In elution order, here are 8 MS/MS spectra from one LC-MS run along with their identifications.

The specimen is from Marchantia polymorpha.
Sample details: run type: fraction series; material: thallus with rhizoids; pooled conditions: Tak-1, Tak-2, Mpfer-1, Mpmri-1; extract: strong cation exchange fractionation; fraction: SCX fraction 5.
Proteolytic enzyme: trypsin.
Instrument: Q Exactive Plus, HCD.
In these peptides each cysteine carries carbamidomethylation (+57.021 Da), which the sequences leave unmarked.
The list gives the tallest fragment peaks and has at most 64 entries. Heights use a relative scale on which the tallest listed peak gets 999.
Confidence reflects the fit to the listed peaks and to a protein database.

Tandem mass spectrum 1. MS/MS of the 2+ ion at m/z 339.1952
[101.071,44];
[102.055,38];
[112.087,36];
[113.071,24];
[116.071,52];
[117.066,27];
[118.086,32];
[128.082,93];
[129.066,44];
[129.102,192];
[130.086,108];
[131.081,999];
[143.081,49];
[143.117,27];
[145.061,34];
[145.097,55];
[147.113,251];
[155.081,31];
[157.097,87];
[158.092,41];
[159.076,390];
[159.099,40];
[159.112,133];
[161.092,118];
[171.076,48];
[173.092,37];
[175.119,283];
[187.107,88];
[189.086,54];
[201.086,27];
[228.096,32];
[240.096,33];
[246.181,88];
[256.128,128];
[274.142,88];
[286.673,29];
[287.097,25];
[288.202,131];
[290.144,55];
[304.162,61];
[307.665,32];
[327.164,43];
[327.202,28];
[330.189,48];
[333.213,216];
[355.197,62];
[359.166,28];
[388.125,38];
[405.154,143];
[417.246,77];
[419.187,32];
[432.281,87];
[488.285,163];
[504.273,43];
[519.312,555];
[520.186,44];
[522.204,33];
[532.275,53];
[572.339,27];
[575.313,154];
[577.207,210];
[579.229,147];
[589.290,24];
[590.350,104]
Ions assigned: 147.113 y1+ | 246.181 y2+ | 333.213 y3+ | 432.281 y4+ | 519.312 y5+ | 590.350 y6+ | 159.076 b2+ | 129.102 y1-H2O+ | 130.086 y1-NH3+ | 572.339 y6-H2O+ | 286.673 y6-H2O++ | 228.096 b3-H2O+ | 327.164 b4-H2O+ | 131.081 a2+ | 330.189 parent-H2O++ | 159.112 SV-CO internal | 187.107 SV internal
Candidate peptides:
1. SASVSVK (firm)
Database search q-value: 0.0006 | Neutral mass: 676.376 Da

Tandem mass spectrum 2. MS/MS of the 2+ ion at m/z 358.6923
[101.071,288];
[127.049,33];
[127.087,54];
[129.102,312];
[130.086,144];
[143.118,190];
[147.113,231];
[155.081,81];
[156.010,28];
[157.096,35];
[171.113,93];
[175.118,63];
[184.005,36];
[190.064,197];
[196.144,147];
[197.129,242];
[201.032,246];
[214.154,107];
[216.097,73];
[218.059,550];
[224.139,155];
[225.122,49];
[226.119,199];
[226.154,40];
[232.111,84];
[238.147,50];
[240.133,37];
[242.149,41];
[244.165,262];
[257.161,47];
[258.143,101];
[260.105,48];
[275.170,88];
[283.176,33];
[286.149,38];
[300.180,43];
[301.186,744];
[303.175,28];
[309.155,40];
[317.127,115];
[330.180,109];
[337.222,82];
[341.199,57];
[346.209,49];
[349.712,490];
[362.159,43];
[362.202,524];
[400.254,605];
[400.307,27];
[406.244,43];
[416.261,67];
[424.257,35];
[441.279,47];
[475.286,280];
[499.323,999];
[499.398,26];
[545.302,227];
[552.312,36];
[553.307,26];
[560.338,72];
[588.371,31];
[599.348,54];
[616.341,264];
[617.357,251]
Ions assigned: 147.113 y1+ | 244.165 y2+ | 301.186 y3+ | 400.254 y4+ | 499.323 y5+ | 330.180 y6++ | 218.059 b2+ | 317.127 b3+ | 129.102 y1-H2O+ | 130.086 y1-NH3+ | 226.154 y2-H2O+ | 283.176 y3-H2O+ | 190.064 a2+ | 127.087 GP-CO internal | 155.081 GP internal | 232.111 CV-CO internal | 260.105 CV internal
Candidate peptides:
1. GCVVGPK (firm)
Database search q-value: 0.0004 | Neutral mass: 715.370 Da
Probably mixed in: VGTLAGAK/2 at m/z 358.72, with 157.096 b2+ | 258.143 b3+ | 275.170 y3+ | 346.209 y4+ | 560.338 y6+ | 617.357 y7+

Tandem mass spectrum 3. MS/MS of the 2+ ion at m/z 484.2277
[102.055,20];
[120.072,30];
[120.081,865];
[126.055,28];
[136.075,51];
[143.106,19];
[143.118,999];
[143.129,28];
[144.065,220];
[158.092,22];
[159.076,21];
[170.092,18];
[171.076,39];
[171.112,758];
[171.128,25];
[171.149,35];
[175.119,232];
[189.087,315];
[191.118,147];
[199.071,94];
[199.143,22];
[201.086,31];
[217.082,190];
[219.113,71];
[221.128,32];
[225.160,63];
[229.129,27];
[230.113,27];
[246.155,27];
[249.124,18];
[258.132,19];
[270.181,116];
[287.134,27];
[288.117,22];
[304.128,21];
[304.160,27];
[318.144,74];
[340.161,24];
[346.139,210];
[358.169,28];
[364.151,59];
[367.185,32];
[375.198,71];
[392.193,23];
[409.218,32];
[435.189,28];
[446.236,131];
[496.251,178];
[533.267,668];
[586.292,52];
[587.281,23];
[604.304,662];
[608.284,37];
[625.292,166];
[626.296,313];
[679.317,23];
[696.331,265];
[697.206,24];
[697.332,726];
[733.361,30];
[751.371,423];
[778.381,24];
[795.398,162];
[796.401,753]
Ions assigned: 175.119 y1+ | 304.160 y2+ | 375.198 y3+ | 446.236 y4+ | 533.267 y5+ | 604.304 y6+ | 751.371 y7+ | 217.082 b2+ | 364.151 b3+ | 435.189 b4+ | 158.092 y1-NH3+ | 287.134 y2-NH3+ | 358.169 y3-NH3+ | 258.132 y5-H2O++ | 586.292 y6-H2O+ | 587.281 y6-NH3+ | 733.361 y7-H2O+ | 367.185 y7-H2O++ | 199.071 b2-H2O+ | 346.139 b3-H2O+ | 189.087 a2+ | 159.076 AS internal | 191.118 FA-CO internal | 201.086 AE internal | 219.113 FA internal | 221.128 TF-CO internal | 230.113 ASA internal | 249.124 TF internal | 102.055 Imm-E | 120.081 Imm-F
Candidate peptides:
1. DTFASAAER (firm)
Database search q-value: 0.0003 | Neutral mass: 966.441 Da

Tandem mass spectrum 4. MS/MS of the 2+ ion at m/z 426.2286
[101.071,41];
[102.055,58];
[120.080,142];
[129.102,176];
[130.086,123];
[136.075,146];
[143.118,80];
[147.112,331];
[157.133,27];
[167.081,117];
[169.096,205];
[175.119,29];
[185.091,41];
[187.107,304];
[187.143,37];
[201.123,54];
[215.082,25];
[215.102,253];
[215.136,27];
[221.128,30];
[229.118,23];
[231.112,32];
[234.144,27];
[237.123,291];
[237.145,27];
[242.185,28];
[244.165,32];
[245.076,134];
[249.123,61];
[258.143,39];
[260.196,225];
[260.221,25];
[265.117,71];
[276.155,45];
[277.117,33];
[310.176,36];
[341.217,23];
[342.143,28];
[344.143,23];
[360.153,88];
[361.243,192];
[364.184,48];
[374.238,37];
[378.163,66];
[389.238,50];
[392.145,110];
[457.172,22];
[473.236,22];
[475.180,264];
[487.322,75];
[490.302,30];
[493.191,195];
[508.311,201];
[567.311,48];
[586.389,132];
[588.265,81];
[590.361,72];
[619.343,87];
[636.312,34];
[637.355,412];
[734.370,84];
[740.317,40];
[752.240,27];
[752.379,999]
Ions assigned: 147.112 y1+ | 260.196 y2+ | 361.243 y3+ | 508.311 y4+ | 637.355 y5+ | 752.379 y6+ | 215.102 b2+ | 344.143 b3+ | 129.102 y1-H2O+ | 130.086 y1-NH3+ | 242.185 y2-H2O+ | 490.302 y4-H2O+ | 619.343 y5-H2O+ | 310.176 y5-H2O++ | 734.370 y6-H2O+ | 187.107 a2+ | 187.143 TI-CO internal | 215.136 TI internal | 221.128 FT-CO internal | 231.112 FT-H2O internal | 245.076 DE internal | 249.123 FT internal | 277.117 EF internal | 360.153 EFT-H2O internal | 378.163 EFT internal | 392.145 DEF internal | 493.191 DEFT internal | 102.055 Imm-E | 120.080 Imm-F
Candidate peptides:
1. VDEFTIK (firm)
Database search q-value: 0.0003 | Neutral mass: 850.443 Da

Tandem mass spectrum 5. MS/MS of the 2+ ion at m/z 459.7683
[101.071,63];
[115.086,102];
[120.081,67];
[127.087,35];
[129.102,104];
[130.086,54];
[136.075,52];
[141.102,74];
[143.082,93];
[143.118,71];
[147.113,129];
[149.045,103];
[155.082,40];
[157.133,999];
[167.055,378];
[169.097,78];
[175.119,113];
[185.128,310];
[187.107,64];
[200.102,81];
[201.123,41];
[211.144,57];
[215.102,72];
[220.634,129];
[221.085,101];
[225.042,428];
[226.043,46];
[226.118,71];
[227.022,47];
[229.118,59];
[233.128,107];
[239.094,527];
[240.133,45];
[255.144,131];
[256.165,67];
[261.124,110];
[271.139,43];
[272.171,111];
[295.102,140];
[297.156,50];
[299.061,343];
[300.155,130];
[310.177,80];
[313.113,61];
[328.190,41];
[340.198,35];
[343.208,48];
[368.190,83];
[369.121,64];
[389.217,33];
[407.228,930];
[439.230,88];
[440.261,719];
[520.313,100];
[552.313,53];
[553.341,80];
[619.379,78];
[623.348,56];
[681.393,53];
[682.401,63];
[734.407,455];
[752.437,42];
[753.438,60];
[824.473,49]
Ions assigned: 147.113 y1+ | 310.177 y2+ | 407.228 y3+ | 520.313 y4+ | 619.379 y5+ | 734.407 y6+ | 185.128 b2+ | 300.155 b3+ | 129.102 y1-H2O+ | 130.086 y1-NH3+ | 389.217 y3-H2O+ | 157.133 a2+ | 136.075 Imm-Y
Candidate peptides:
1. ALDVIPYK (firm)
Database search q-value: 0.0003 | Neutral mass: 917.522 Da

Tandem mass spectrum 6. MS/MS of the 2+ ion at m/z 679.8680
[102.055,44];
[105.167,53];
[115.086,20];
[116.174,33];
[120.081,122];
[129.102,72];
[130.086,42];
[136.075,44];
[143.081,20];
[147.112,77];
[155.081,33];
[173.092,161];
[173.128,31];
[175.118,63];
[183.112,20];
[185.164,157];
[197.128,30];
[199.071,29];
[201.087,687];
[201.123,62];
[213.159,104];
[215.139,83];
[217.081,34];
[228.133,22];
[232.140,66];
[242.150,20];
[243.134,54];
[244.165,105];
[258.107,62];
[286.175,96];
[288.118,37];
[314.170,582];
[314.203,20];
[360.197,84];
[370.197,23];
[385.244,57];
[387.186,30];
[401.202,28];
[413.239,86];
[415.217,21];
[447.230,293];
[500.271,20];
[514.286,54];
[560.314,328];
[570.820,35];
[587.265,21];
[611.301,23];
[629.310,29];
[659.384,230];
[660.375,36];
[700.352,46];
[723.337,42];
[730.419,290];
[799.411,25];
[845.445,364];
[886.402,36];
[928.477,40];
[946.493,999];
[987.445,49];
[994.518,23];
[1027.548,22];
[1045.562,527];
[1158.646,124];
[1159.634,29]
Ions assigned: 175.118 y1+ | 232.140 y2+ | 360.197 y3+ | 447.230 y4+ | 560.314 y5+ | 659.384 y6+ | 730.419 y7+ | 845.445 y8+ | 946.493 y9+ | 1045.562 y10+ | 1158.646 y11+ | 201.087 b2+ | 314.170 b3+ | 413.239 b4+ | 514.286 b5+ | 629.310 b6+ | 700.352 b7+ | 799.411 b8+ | 928.477 y9-H2O+ | 1027.548 y10-H2O+ | 570.820 y11-H2O++ | 611.301 b6-H2O+ | 173.092 a2+ | 286.175 a3+ | 385.244 a4+ | 173.128 VT-CO internal | 183.112 VT-H2O internal | 185.164 IV-CO internal | 199.071 TD-H2O internal | 201.123 VT internal | 213.159 IV internal | 215.139 EI-CO internal | 217.081 TD internal | 243.134 EI internal | 288.118 TDA internal | 387.186 VTDA internal | 102.055 Imm-E
Candidate peptides:
1. AEIVTDAVLSQGR (firm)
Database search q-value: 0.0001 | Neutral mass: 1357.721 Da

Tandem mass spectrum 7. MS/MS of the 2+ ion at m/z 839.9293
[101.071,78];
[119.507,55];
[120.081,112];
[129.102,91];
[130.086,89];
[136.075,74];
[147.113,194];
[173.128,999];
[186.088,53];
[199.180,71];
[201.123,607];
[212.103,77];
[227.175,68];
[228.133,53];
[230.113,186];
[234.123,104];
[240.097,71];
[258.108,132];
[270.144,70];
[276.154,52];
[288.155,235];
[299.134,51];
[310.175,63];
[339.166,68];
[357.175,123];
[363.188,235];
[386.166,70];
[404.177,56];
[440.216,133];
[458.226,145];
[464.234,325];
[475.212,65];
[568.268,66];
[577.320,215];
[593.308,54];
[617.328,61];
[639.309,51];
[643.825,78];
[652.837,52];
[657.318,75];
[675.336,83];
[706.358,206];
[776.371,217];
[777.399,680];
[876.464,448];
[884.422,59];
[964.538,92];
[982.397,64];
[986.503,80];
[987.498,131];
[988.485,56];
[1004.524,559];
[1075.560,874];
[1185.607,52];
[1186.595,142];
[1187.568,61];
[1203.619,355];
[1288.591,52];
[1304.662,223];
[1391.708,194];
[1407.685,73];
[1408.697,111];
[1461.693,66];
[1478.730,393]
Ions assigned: 147.113 y1+ | 276.154 y2+ | 363.188 y3+ | 464.234 y4+ | 577.320 y5+ | 706.358 y6+ | 777.399 y7+ | 876.464 y8+ | 1004.524 y9+ | 1075.560 y10+ | 1203.619 y11+ | 1304.662 y12+ | 652.837 y12++ | 1391.708 y13+ | 1478.730 y14+ | 201.123 b2+ | 288.155 b3+ | 675.336 b7+ | 129.102 y1-H2O+ | 130.086 y1-NH3+ | 986.503 y9-H2O+ | 987.498 y9-NH3+ | 1185.607 y11-H2O+ | 1186.595 y11-NH3+ | 593.308 y11-H2O++ | 643.825 y12-H2O++ | 1461.693 y14-NH3+ | 270.144 b3-H2O+ | 357.175 b4-H2O+ | 458.226 b5-H2O+ | 657.318 b7-H2O+ | 173.128 a2+ | 212.103 TQ-H2O internal | 228.133 QV internal | 230.113 TQ internal | 404.177 SSTQ internal | 101.071 Imm-Q
Candidate peptides:
1. SISSTQAQVAELTSEK (firm)
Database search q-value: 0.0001 | Neutral mass: 1677.844 Da

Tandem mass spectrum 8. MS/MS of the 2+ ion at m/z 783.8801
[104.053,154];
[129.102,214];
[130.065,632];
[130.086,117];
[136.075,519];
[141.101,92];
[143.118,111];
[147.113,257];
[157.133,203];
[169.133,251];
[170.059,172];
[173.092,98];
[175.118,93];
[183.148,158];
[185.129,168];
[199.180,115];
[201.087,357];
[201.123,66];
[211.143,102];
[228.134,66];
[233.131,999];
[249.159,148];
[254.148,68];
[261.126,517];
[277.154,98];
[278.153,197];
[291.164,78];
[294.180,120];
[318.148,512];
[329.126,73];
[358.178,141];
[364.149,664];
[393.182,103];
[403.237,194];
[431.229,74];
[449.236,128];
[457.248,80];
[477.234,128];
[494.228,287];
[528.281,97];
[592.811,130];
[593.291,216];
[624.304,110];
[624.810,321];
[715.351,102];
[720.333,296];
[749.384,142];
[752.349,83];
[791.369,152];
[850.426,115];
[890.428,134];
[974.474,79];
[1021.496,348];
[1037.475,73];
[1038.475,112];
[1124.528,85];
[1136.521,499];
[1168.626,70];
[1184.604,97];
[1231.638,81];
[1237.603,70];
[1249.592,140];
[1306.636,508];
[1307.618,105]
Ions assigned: 147.113 y1+ | 278.153 y2+ | 393.182 y3+ | 494.228 y4+ | 593.291 y5+ | 749.384 y7+ | 850.426 y8+ | 1021.496 y10+ | 1136.521 y11+ | 1249.592 y12+ | 1306.636 y13+ | 261.126 b2+ | 318.148 b3+ | 431.229 b4+ | 974.474 b10+ | 129.102 y1-H2O+ | 130.086 y1-NH3+ | 254.148 b3-CH4SO+ | 233.131 a2+ | 403.237 a4+ | 201.123 VT internal | 104.053 Imm-M
Candidate peptides:
1. M[+15.9949]IGIDGNTGVVTDMK (firm)
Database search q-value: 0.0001 | Neutral mass: 1565.746 Da